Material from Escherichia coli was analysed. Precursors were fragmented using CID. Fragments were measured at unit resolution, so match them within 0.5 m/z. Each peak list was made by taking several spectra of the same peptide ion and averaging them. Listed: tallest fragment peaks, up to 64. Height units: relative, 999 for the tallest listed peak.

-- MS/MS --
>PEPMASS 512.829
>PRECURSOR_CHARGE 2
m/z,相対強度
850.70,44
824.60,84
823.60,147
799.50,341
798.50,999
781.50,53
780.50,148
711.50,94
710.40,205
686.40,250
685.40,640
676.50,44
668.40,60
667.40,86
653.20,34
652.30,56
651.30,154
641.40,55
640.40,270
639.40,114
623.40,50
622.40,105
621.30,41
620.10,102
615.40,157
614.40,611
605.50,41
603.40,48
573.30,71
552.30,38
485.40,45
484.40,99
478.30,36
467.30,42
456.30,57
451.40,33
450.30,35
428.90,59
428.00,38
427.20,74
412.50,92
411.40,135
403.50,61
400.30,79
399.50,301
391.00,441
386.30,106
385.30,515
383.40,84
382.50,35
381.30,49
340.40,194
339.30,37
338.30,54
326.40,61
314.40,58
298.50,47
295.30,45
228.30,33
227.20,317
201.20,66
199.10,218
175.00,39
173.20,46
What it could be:
1) LLLATQPLR (confidence 0.99)
Elemental formula: C47H85N13O12
Matched intensity: 61%
Protein match: Uncharacterized ABC transporter permease YbbP (ybbP, P77504)
Residues: 358-366
Protein's organism: Escherichia coli
Matched peaks: y7 (798.50); y6 (685.40); y5 (614.40); y3 (385.30); y7 M+1 (799.50); b2 (227.20); b6 (640.40); y6 M+1 (686.40); a2 (199.10); b3 (340.40); y5 M+1 (615.40); y7-18 (780.50); b4 (411.40); y3 M+1 (386.30); b6-18 (622.40); a5 (484.40); y6-18 (667.40); y8^2+ (456.30); b6 M+1 (641.40); b8 (850.70); y1 (175.00)